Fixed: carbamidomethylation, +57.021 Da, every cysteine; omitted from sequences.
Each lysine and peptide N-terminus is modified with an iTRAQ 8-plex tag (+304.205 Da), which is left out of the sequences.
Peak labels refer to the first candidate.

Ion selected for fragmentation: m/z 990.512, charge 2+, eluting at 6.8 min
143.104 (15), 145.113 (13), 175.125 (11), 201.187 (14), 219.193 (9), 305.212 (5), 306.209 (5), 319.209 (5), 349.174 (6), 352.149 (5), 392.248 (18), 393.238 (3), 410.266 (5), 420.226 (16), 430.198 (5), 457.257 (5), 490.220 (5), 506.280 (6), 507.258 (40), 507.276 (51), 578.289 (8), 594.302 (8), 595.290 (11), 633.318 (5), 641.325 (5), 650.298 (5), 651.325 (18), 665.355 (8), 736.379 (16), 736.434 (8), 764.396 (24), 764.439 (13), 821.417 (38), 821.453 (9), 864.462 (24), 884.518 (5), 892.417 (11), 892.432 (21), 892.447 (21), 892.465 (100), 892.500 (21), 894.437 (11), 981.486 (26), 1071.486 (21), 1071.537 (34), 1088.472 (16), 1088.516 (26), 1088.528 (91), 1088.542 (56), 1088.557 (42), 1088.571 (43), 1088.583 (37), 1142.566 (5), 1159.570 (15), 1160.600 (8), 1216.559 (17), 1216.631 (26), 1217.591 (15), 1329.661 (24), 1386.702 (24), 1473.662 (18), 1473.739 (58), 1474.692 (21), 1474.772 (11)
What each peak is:
420.226  y4
507.258  y5 +S
578.289  y6 +A
894.437  y10
1088.528  y12 +PP
1159.570  y13 +A
1329.661  y15 +LG
1386.702  y16 +G
392.248  b1 +S
507.276  b2 +D
594.302  b3 +S
651.325  b4 +G
764.396  b5 +L
821.417  b6 +G
892.465  b7 +A
1473.739  b14
490.220  y5-NH3
1071.486  y12-NH3
1142.566  y13-NH3
633.318  b4-H2O
981.486  parent-H2O^2
305.212  cleaved tag
Potential peptides:
1. SDSGLGAPPASASASASSR (prob. 0.99)
Mods: only the fixed ones | Chemical formula: C73[13C]7H134N25[15N]O32 | Calculated mass: 1978.9863 Da | Matched intensity: 48% | Bonds covered: 11 of 18 | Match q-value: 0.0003 | Precursor neutral mass: 1979.009 Da | Order not fixed by the main ion series: A10-S13, A16-R19

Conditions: The sample originates from Arachis hypogaea. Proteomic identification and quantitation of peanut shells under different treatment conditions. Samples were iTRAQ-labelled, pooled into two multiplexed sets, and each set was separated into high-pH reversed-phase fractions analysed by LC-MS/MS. Sample details: run type: fraction series; material: shell; extract: high-pH reversed-phase peptide fraction; itraq channels: mixed treatment conditions. Enzyme used for proteolysis: trypsin. What were the spectra measured on? TripleTOF 5600.